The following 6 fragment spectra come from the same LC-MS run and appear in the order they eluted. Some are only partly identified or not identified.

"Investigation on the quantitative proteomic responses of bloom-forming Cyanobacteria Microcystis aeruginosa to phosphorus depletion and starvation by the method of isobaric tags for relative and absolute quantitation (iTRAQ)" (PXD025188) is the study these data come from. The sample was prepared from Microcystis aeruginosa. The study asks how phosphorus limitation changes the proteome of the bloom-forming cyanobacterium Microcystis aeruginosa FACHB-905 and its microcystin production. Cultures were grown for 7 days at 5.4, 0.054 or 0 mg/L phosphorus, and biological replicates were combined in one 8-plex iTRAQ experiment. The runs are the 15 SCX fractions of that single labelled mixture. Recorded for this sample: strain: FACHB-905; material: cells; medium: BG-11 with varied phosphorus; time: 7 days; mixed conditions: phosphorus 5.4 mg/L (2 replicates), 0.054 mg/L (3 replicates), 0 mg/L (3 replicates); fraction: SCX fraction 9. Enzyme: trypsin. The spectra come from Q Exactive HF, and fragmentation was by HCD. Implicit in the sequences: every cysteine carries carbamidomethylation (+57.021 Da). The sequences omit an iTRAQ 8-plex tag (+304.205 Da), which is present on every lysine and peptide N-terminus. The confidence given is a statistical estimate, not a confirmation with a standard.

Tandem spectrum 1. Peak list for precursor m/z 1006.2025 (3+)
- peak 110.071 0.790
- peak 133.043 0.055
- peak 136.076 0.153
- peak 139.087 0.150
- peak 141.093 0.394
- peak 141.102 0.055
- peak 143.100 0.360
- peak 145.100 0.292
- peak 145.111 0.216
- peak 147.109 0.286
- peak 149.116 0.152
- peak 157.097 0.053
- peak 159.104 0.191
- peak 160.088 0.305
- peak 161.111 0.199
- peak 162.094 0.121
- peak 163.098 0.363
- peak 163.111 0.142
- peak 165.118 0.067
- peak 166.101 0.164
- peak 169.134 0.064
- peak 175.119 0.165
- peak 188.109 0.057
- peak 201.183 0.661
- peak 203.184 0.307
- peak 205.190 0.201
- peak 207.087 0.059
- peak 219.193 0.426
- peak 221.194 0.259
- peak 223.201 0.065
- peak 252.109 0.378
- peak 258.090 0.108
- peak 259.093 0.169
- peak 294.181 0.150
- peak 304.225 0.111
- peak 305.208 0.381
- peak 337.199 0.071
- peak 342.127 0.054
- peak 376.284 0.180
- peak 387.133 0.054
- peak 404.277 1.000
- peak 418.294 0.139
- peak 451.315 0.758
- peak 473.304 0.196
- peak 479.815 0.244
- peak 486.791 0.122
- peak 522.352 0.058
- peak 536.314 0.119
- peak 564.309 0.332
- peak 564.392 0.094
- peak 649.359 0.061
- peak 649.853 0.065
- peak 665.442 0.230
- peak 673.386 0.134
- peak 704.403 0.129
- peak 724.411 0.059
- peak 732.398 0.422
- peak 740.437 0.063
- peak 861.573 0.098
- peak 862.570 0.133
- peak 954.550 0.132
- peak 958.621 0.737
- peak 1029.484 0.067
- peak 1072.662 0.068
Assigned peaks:
| m/z | ion |
|---|---|
| 451.32 | y1 |
| 564.39 | y2 |
| 665.44 | y3 |
| 861.57 | y5 |
| 958.62 | y6 |
| 479.82 | y6++ |
| 1072.66 | y7 |
| 404.28 | b1 |
| 564.31 | b2 |
| 732.40 | b4 |
| 376.28 | a1 |
| 536.31 | a2 |
| 704.40 | a4 |
| 294.18 | int(PPV) |
| 387.13 | int(PCE) |
| 110.07 | Imm-H |
| 133.04 | Imm-C(cam) |
| 305.21 | intact tag |
| 862.57 | y5 isotope |
Interpretation: VCPAPCEGSCVLGIHNPPVTIK with an M+3 precursor, 0.90

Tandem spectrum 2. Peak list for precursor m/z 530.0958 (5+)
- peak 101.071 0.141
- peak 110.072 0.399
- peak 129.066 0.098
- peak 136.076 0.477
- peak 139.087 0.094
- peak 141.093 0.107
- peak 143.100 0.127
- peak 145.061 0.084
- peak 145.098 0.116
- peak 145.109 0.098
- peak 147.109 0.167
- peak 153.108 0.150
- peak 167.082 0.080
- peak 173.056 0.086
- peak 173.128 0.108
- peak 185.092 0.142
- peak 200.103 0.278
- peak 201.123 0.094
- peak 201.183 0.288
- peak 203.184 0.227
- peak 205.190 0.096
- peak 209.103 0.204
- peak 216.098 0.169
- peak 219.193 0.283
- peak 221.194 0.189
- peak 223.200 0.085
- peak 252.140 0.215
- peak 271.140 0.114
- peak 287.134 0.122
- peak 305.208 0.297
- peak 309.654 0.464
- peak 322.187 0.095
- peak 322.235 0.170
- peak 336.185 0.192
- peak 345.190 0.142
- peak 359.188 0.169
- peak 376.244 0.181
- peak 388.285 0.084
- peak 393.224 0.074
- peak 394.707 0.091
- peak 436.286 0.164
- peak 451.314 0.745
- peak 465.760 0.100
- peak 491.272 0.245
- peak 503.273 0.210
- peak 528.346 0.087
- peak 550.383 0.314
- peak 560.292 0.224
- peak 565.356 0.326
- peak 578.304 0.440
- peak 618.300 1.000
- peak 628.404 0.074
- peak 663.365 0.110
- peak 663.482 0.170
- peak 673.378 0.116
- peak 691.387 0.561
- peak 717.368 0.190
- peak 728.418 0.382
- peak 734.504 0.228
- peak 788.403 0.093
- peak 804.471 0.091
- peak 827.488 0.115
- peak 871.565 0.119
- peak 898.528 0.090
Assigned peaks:
| m/z | ion |
|---|---|
| 451.31 | y1 |
| 550.38 | y2 |
| 734.50 | y4 |
| 871.57 | y5 |
| 436.29 | y5++ |
| 528.35 | y7++ |
| 628.40 | y9++ |
| 503.27 | b2 |
| 618.30 | b3 |
| 717.37 | b4 |
| 788.40 | b5 |
| 322.19 | int(LAH) |
| 393.22 | int(LAHA) |
| 110.07 | Imm-H |
Interpretation: TN[-17.0265]DVAGDGTTTATVLAHAIVK, 0.75

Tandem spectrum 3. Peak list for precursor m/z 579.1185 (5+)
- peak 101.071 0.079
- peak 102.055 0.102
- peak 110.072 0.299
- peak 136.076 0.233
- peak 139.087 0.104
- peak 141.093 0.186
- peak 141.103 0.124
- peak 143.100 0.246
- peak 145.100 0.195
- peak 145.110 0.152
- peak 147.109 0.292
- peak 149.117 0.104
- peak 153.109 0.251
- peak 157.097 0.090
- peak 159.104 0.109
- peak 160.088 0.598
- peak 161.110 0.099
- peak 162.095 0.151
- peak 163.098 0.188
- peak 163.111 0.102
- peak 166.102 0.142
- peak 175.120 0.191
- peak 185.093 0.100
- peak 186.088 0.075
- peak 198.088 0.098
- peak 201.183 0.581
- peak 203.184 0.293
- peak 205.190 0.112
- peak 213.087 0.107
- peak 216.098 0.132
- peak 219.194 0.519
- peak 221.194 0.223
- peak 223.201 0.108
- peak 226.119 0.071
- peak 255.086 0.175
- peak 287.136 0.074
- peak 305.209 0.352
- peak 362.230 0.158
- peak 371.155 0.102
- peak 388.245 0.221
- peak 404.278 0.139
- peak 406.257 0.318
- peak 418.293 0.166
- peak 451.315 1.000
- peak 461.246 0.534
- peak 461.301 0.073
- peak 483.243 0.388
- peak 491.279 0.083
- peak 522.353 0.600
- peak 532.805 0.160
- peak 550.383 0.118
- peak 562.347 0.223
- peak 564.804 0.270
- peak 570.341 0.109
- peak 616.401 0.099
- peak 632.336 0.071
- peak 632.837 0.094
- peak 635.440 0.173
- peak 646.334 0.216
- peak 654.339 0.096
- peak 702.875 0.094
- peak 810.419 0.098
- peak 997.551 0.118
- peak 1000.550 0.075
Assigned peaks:
| m/z | ion |
|---|---|
| 451.32 | y1 |
| 522.35 | y2 |
| 635.44 | y3 |
| 406.26 | b1 |
| 616.40 | b3 |
| 564.80 | b7++ |
| 646.33 | b8++ |
| 702.88 | b9++ |
| 810.42 | b12++ |
| 198.09 | int(TGG-H2O) |
| 216.10 | int(TGG) |
| 287.14 | int(TAN) |
| 110.07 | Imm-H |
| 136.08 | Imm-Y |
| 305.21 | intact tag |
Interpretation: TPIIM[+15.9949]HDYLTGGFTANTTLAK with an M+2 precursor, 0.80; TPIIM[+15.9949]HDYLTGGFTAN[+0.9840]TTLAK with an M+1 precursor, 0.10
The extra dalton could be deamidation or an isotope peak.

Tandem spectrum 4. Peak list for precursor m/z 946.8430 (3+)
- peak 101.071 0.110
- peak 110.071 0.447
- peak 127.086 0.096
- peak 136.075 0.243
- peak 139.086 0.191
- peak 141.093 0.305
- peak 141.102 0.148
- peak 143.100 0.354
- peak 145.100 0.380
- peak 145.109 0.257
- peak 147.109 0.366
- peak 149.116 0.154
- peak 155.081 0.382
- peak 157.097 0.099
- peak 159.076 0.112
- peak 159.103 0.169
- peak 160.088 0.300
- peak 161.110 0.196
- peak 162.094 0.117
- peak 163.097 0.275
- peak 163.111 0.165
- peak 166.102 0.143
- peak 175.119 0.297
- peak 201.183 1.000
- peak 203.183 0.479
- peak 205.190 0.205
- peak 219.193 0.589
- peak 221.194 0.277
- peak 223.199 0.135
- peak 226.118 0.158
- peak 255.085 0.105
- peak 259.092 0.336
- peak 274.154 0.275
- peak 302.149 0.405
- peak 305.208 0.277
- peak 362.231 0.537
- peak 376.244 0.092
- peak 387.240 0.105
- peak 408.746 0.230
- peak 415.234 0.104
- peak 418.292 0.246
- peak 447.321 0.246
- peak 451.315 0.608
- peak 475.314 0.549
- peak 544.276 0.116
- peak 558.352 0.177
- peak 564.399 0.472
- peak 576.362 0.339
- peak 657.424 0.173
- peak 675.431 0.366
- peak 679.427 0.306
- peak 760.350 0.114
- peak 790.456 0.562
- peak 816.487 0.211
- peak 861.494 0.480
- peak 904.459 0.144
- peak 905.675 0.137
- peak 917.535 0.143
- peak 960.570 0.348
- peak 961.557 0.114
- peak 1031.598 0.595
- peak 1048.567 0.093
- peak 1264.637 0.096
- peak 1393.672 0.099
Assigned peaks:
| m/z | ion |
|---|---|
| 451.32 | y1 |
| 564.40 | y2 |
| 679.43 | y3 |
| 816.49 | y4 |
| 408.75 | y4++ |
| 917.54 | y5 |
| 1048.57 | y6 |
| 1264.64 | y8 |
| 1393.67 | y9 |
| 904.46 | y13++ |
| 362.23 | b1 |
| 475.31 | b2 |
| 576.36 | b3 |
| 675.43 | b4 |
| 790.46 | b5 |
| 861.49 | b6 |
| 960.57 | b7 |
| 1031.60 | b8 |
| 558.35 | b3-H2O |
| 657.42 | b4-H2O |
| 447.32 | a2 |
| 127.09 | int(PG-CO) |
| 155.08 | int(PG) |
| 226.12 | int(APG) |
| 302.15 | int(PGF) |
| 415.23 | int(PGFI) |
| 544.28 | int(PGFIE) |
| 110.07 | Imm-H |
Interpretation: GITVN[+0.9840]AVAPGFIETDMTHDLK, 0.99

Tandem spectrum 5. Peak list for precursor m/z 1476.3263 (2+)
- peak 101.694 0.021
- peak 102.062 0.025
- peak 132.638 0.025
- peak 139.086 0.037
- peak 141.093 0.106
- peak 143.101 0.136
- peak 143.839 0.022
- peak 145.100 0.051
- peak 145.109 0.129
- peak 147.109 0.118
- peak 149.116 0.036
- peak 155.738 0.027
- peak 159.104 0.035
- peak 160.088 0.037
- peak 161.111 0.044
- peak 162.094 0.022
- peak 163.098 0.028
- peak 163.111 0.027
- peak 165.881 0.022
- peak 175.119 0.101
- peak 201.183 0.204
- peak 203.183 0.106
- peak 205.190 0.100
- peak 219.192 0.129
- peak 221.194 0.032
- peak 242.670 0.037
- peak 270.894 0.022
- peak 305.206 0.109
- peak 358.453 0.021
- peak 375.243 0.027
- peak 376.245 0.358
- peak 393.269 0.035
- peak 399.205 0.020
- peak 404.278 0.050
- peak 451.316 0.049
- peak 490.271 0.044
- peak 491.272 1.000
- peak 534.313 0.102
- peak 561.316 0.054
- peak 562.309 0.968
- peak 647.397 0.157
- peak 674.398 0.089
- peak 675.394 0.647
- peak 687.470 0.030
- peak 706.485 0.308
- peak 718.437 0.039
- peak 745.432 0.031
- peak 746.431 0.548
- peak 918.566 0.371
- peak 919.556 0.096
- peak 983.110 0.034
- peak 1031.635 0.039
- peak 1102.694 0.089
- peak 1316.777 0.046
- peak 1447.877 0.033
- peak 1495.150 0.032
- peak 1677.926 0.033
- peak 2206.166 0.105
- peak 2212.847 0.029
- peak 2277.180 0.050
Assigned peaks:
| m/z | ion |
|---|---|
| 175.12 | y1 |
| 706.49 | y3 |
| 918.57 | y5 |
| 1031.64 | y6 |
| 1102.69 | y7 |
| 1447.88 | y10 |
| 1677.93 | y12 |
| 2206.17 | y17 |
| 376.25 | b1 |
| 491.27 | b2 |
| 562.31 | b3 |
| 675.39 | b4 |
| 746.43 | b5 |
| 534.31 | a3 |
| 647.40 | a4 |
| 718.44 | a5 |
Interpretation: AN[+0.9840]AIAPGFINTEMTLAIPDKVR, 0.99

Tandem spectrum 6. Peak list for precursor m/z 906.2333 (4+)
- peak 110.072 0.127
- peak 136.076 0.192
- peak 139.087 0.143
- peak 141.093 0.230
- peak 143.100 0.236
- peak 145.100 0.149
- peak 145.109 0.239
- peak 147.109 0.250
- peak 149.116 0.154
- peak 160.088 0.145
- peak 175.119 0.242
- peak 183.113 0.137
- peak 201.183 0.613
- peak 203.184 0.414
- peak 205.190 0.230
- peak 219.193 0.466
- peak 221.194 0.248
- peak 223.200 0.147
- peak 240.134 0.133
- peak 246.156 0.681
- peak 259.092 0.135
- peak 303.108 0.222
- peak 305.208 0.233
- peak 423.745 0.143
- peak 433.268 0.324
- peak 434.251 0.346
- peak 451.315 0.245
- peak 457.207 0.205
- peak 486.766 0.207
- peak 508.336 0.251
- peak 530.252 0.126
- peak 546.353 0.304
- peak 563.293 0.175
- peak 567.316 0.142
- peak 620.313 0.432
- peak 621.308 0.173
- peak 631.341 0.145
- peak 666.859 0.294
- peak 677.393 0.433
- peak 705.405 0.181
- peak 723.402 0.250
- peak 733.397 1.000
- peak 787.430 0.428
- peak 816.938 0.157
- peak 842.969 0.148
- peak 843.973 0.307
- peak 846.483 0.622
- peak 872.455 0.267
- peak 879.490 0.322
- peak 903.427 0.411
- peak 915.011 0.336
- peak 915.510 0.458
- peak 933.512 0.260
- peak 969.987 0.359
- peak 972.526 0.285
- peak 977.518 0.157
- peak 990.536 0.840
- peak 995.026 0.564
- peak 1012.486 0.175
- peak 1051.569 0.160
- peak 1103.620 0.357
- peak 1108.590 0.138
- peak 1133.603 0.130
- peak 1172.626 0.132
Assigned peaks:
| m/z | ion |
|---|---|
| 451.32 | y1 |
| 508.34 | y2 |
| 977.52 | y6 |
| 1133.60 | y7 |
| 567.32 | y7++ |
| 631.34 | y8++ |
| 666.86 | y9++ |
| 723.40 | y10++ |
| 787.43 | y11++ |
| 843.97 | y12++ |
| 879.49 | y13++ |
| 915.01 | y14++ |
| 995.03 | y15++ |
| 1051.57 | y16++ |
| 1108.59 | y17++ |
| 1172.63 | y19++ |
| 434.25 | b1 |
| 563.29 | b2 |
| 620.31 | b3 |
| 733.40 | b4 |
| 846.48 | b5 |
| 933.51 | b6 |
| 990.54 | b7 |
| 1103.62 | b8 |
| 246.16 | y2-NH3++ |
| 915.51 | b6-H2O |
| 972.53 | b7-H2O |
| 705.41 | a4 |
| 303.11 | int(CAA) |
Interpretation: EEGLLSGISSGANLCAAIQLAQRPENEGK with an M+1 precursor, 0.98